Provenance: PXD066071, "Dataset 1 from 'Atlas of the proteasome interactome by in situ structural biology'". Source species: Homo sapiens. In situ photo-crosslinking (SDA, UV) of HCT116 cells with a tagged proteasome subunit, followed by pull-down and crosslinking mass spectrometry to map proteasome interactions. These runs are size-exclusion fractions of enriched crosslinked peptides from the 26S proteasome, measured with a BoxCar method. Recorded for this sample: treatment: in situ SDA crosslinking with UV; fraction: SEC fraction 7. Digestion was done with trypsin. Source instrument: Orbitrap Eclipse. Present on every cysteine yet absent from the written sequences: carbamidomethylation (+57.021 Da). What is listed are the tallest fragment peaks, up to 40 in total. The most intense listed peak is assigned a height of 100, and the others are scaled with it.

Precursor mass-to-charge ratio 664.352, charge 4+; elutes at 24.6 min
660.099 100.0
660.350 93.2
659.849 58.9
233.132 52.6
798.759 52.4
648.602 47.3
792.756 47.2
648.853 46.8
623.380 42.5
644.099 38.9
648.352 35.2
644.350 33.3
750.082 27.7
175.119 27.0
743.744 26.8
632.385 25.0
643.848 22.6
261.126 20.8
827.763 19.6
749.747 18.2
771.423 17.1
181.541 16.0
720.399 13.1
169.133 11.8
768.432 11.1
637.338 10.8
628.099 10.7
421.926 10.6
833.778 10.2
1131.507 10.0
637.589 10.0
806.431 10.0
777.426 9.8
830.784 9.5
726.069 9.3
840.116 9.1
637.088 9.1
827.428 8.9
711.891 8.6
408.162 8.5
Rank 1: M(ox)IM(ox)ATNRPDTLDPALLRPGRLDR
Est. probability: 60%
Annotation: 175.119 -> y1 | 632.385 -> y11++ | 421.926 -> y11+++ | 726.069 -> y19+++ | 749.747 -> y20+++ | 798.759 -> y21+++ | 261.126 -> b2 | 408.162 -> b3 | 827.428 -> b22+++ | 623.380 -> y11-H2O++ | 233.132 -> a2 | 648.352 -> precursor-CH4SO++++ | 659.849 -> precursor-H2O++++ | 660.099 -> precursor-NH3++++ | 648.602 -> precursor-CH4SO++++ 13C | 648.853 -> precursor-CH4SO++++ 13C2 | 660.350 -> precursor-NH3++++ 13C | 750.082 -> y20+++ 13C | 827.763 -> b22+++ 13C